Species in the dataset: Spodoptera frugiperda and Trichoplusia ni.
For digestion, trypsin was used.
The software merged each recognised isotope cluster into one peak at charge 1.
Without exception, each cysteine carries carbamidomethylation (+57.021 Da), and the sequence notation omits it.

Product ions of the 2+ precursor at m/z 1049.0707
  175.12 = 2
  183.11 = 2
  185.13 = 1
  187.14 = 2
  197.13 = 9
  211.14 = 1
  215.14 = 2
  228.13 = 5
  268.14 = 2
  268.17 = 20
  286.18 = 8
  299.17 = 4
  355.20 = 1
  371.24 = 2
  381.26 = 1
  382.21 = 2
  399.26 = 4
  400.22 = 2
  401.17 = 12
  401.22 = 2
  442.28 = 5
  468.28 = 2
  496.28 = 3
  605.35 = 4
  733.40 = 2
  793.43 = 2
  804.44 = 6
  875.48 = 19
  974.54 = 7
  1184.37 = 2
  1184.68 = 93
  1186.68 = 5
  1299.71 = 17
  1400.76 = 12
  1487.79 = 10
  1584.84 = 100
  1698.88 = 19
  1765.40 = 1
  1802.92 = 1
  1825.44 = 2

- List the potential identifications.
  LTALNPSTDPLVAAQYAPVR, 0.99

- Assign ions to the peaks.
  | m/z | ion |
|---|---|
| 175.12 | y1 |
| 185.13 | int AL |
| 187.14 | a2 |
| 197.13 | b2-H2O |
| 211.14 | int PL |
| 215.14 | b2 |
| 228.13 | int LN |
| 268.17 | b3-H2O |
| 286.18 | b3 |
| 299.17 | int ALN |
| 399.26 | b4 |
| 400.22 | int TALN |
| 401.17 | int PSTD |
| 442.28 | y4 |
| 496.28 | b5-NH3 |
| 605.35 | y5 |
| 733.40 | y6 |
| 804.44 | y7 |
| 875.48 | y8 |
| 974.54 | y9 |
| 1184.68 | y11 |
| 1299.71 | y12 |
| 1400.76 | y13 |
| 1487.79 | y14 |
| 1584.84 | y15 |
| 1698.88 | y16 |

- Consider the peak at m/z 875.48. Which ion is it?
  Ion: y8. m/z: 875.48. Corresponds to the last 8 residues (AAQYAPVR), charge 1+.

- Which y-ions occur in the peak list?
  y1, y4, y5, y6, y7, y8, y9, y11, y12, y13, y14, y15 and y16.

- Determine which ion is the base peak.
  The identity of the m/z 1584.84 peak is y15: the last 15 residues (PSTDPLVAAQYAPVR), charge 1+.